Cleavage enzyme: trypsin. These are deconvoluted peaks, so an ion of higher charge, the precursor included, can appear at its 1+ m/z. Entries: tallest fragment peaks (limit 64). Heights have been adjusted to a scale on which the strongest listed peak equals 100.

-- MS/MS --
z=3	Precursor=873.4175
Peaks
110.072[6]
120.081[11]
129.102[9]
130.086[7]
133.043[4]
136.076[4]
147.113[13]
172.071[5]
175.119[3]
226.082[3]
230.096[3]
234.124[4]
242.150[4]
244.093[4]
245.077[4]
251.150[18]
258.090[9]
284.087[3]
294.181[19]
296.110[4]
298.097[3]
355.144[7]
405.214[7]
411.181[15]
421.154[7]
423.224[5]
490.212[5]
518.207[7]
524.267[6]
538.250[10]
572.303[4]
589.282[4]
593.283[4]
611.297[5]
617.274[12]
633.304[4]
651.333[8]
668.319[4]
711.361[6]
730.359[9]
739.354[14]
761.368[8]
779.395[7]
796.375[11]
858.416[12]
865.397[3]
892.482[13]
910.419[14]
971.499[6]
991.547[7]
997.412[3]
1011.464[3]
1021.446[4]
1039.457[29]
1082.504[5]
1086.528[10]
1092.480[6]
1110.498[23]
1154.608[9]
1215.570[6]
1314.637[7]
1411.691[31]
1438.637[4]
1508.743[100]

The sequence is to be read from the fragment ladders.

Precursor m/z 873.4175 at 3+ works out to 2617.231 Da neutral mass.

From a start of water plus a proton (19.018), the y ions read from the C-terminal end:
y1 147.113: +128.095 = K
y2 294.181: +147.068 = F
y3 423.224: +129.043 = E
y4 538.250: +115.026 = D
y5 651.333: +113.083 = L/I
y6 779.395: +128.062 = Q
y7 892.482: +113.087 = L/I
y8 991.547: +99.065 = V
y9 1154.608: +163.061 = Y
y10 1314.637: +160.029 = C(+57.02)
y11 1411.691: +97.054 = P
y12 1508.743: +97.052 = P
Intact peptide (MH+) less the final y ion: 1109.49 = residues left unassigned

b ladder as read from the N-terminus, with a proton (1.007) as the base:
b2 251.150: +250.143 = perhaps H + L/I (order unknown)
b3 411.181: +160.031 = C(+57.02)
b4 524.267: +113.086 = L/I
b5 611.297: +87.030 = S
b6 668.319: +57.022 = G
b7 739.354: +71.035 = A
b8 796.375: +57.021 = G
b9 910.419: +114.044 = N
b10 1039.457: +129.038 = E
b11 1110.498: +71.041 = A

Partial sequence: [250.143 Da]C(+57.02)LSGAGNEAPPC(+57.02)YVLQLDEFK. I and L are not distinguished.

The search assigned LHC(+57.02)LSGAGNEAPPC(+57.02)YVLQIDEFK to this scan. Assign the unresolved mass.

The gap of 250.143 is LH, calculated 250.143.
The whole peptide comes to 2617.230 Da, against 2617.231 measured.

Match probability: 0.99
Matched peaks: 147.11 y(1); 294.18 y(2); 423.22 y(3); 538.25 y(4); 651.33 y(5); 779.40 y(6); 892.48 y(7); 991.55 y(8); 1154.61 y(9); 1314.64 y(10); 1411.69 y(11); 1508.74 y(12); 251.15 b(2); 411.18 b(3); 524.27 b(4); 611.30 b(5); 668.32 b(6); 739.35 b(7); 796.38 b(8); 910.42 b(9); 1039.46 b(10); 1110.50 b(11); 129.10 y(1)-18; 130.09 y(1)-17; 405.21 y(3)-18; 593.28 b(5)-18; 1021.45 b(10)-18; 1092.48 b(11)-18; 711.36 a(7); 1011.46 a(10); 1082.50 a(11); 172.07 GN internal; 226.08 NE-18 internal; 230.10 PC(+57.02)-28 internal; 242.15 LQ internal; 244.09 NE internal; 245.08 DE internal; 258.09 PC(+57.02) internal; 298.10 HC(+57.02) internal; 355.14 PPC(+57.02) internal; 421.15 PC(+57.02)Y internal; 518.21 PPC(+57.02)Y internal; 617.27 PPC(+57.02)YV internal; 633.30 PC(+57.02)YVL internal; 730.36 PPC(+57.02)YVL internal; 761.37 PC(+57.02)YVLQ internal; 110.07 imm. H; 120.08 imm. F; 133.04 imm. C(cam); 136.08 imm. Y